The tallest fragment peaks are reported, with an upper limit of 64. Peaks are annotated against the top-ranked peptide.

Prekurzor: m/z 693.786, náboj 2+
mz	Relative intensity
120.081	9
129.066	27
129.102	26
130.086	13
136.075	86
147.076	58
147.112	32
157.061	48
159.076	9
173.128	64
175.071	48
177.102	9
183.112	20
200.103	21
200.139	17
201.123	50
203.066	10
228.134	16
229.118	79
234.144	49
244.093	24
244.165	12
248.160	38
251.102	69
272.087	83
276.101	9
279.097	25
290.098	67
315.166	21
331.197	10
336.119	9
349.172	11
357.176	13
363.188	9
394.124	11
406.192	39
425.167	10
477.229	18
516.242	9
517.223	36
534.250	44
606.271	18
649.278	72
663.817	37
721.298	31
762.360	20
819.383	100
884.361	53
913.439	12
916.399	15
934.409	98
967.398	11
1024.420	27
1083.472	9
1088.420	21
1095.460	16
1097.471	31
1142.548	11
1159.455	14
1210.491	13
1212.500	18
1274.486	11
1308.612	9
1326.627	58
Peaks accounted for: y(1) +K 147.112 | y(2) +S 234.144 | y(3) +D 349.172 | y(4) +G 406.192 | y(5) +Q 534.250 | y(6) +D 649.278 | y(7) +L 762.360 | y(8) +G 819.383 | y(9) +D 934.409 | y(10) +Y 1097.471 | y(11) +D 1212.500 | b(2) +SS 175.071 | b(3) +D 290.098 | y(1)-H2O 129.102 | y(1)-NH3 130.086 | y(5)-H2O 516.242 | y(5)-NH3 517.223 | y(9)-H2O 916.399 | b(2)-H2O 157.061 | b(3)-H2O 272.087 | a(2) 147.076 | internal LD-CO 201.123 | internal SD 203.066 | internal LD 229.118 | internal DQ 244.093 | internal DY-CO 251.102 | internal DY 279.097 | internal YDG 336.119 | internal LDQ 357.176 | internal DYD 394.124 | imm. Y 136.075
First choice: SSDYDGLDQGDSK, 99%
Molecular formula: C55H83N15O27; Calculated mass: 1385.5583 Da; Precursor neutral mass: 1385.557 Da; Order taken from the database: none

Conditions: The biological material was derived from Marchantia polymorpha. Protein digestion was performed with trypsin. The peptide ions were fragmented by HCD; the mass spectrometer was Orbitrap Exploris 480.